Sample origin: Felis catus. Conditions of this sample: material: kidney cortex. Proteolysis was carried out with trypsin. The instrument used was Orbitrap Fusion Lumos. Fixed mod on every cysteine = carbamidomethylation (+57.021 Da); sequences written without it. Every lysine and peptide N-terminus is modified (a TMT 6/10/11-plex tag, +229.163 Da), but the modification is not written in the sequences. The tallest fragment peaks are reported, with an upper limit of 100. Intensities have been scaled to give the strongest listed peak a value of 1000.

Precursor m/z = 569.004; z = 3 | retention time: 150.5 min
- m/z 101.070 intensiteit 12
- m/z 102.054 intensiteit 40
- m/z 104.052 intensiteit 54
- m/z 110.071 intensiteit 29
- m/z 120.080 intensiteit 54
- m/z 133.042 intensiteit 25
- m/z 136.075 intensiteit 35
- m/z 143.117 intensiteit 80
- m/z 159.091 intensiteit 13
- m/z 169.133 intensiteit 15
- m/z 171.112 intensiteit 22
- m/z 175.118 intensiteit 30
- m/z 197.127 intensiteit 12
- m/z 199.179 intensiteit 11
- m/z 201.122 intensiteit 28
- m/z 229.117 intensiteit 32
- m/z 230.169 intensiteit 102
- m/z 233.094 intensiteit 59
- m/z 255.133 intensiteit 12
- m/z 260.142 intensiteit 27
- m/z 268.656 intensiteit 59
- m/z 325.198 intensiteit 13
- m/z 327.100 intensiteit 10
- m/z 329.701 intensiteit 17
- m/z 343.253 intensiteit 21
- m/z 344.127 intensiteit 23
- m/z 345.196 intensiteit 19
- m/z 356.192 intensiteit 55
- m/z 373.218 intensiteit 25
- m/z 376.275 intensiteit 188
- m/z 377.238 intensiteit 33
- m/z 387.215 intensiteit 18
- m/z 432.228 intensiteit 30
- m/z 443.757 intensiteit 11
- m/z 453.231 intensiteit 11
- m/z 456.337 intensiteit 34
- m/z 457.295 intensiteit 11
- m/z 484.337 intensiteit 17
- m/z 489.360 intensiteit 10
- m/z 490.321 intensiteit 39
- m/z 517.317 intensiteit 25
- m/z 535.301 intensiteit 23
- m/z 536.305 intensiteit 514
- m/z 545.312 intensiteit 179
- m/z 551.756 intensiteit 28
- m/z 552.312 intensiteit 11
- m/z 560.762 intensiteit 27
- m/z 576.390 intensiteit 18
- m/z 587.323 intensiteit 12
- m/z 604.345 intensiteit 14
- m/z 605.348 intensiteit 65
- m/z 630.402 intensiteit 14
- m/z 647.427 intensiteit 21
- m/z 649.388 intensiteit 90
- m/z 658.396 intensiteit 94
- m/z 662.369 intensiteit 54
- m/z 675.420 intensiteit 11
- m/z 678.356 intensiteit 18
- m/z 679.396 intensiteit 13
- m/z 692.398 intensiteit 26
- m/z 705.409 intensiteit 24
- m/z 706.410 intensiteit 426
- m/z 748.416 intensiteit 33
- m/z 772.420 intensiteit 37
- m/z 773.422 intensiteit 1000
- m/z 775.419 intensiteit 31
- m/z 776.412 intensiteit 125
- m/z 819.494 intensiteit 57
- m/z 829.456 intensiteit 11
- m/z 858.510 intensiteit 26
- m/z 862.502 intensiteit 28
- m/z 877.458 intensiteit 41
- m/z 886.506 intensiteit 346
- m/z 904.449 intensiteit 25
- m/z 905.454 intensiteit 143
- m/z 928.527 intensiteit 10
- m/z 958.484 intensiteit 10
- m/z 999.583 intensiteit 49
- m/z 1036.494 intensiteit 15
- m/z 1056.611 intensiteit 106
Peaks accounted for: y1 at 376.275; y2 at 536.305; y2++ at 268.656; y3 at 649.388; y3++ at 325.198; y4 at 706.410; y5 at 819.494; b1 at 345.196; b2 at 432.228; b3 at 545.312; b4 at 658.396; b5 at 773.422; b6 at 886.506; b7 at 999.583; b8 at 1056.611; y2-NH3++ at 260.142; a3 at 517.317; a4 at 630.402; a6 at 858.510; internal-IG-CO at 143.117; internal-IG at 171.112; internal-SL at 201.122; internal-ID at 229.117; imm. C(cam) at 133.042; whole tag at 230.169
First choice: DSLIDIIGICK
Match probability: 99%
Also possible: none
Molecular formula: C70[13C]8H135N15[15N]2O22S
Intensity explained: 69%
Backbone bonds with an ion: 10 of 10
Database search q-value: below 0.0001
Protein match: Replication protein A subunit (RPA1, A0ABI8AJ31)
Position in protein: 315-325
Organism: Felis catus
Residues the ladder does not order: none